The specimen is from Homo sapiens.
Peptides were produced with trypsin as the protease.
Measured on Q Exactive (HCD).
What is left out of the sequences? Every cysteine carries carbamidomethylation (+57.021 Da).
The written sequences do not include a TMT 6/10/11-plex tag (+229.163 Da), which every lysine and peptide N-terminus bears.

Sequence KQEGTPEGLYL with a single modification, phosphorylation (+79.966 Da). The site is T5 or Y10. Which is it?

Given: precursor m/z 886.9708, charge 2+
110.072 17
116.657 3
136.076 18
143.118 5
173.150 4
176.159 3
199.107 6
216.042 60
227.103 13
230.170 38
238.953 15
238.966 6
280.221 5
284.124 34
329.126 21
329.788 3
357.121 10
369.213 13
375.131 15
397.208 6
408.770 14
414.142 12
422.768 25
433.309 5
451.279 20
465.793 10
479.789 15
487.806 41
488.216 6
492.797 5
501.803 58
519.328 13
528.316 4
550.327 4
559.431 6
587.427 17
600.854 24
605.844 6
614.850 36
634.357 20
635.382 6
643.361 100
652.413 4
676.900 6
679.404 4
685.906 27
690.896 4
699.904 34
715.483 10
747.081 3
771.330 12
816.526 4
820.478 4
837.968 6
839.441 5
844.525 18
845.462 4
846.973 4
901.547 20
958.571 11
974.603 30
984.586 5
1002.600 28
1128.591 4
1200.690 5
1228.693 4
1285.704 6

b5++ at 501.803, b7++ at 614.850 and b8++ at 643.361 can be matched with the modification on Y10, but not with it on T5. The residue carrying it is Y10: KQEGTPEGLY(ph)L.

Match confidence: 0.99
Fragment assignments: 136.076 = imm. Y; 199.107 = internal-TP; 216.042 = imm. Y(ph); 227.103 = internal-PE; 230.170 = cleaved tag; 284.124 = internal-PEG; 357.121 = y2-H2O; 375.131 = y2; 397.208 = internal-PEGL; 414.142 = internal-GLY(ph); 488.216 = y3; 492.797 = b5-H2O++; 501.803 = b5++; 550.327 = b6++; 559.431 = a1; 587.427 = b1; 605.844 = b7-H2O++; 614.850 = b7++; 634.357 = b8-H2O++; 643.361 = b8++; 690.896 = b9-H2O++; 699.904 = b9++; 715.483 = b2; 771.330 = y6; 816.526 = a3; 837.968 = prec-H3PO4++; 844.525 = b3; 901.547 = b4; 974.603 = a5; 984.586 = b5-H2O; 1002.600 = b5; 1200.690 = a7; 1228.693 = b7; 1285.704 = b8